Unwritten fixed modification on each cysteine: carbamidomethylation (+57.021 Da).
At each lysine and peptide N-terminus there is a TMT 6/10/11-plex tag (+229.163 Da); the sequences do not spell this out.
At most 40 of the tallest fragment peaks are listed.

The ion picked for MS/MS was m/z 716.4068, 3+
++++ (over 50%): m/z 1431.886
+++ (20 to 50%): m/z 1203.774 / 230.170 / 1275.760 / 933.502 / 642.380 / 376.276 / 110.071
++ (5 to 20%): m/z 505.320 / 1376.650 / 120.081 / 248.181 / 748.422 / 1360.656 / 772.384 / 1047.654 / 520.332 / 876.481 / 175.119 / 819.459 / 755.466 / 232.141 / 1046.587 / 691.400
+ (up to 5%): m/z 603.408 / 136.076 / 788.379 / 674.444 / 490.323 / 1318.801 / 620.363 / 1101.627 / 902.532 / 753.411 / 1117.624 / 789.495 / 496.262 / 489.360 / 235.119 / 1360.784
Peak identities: 376.28 y1 +K; 505.32 y2 +E; 642.38 y3 +H; 755.47 y4 +I; 902.53 y5 +F; 1101.63 y8 +AGA; 620.36 b3 +YLN; 691.40 b4 +A; 748.42 b5 +G; 819.46 b6 +A; 876.48 b7 +G; 933.50 b8 +G; 1046.59 b9 +I; 1117.62 b10 +A; 110.07 imm. H; 120.08 imm. F; 136.08 imm. Y; 230.17 whole tag
Peptide call: YLNAGAGGIAGAFIHEK (very strong, 99%)
Modifications: only the fixed ones | Formula: C93[13C]8H157N23[15N]2O26 | Monoisotopic mass: 2146.1941 Da | Matched intensity: 45% | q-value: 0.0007 | Protein match: Kynureninase (KYNU, Q16719) | Protein positions: 277-293 | Observed mass: 2146.199 Da

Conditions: The sample was prepared from Homo sapiens. Sample conditions: material: esophageal biopsy; multiplexed: Barrett's esophagus, paired adjacent normal and non-Barrett's control biopsies. Digestion of the proteins employed trypsin. Note that the instrument was Q Exactive HF-X. Note that fragments of known charge are reported as if singly charged.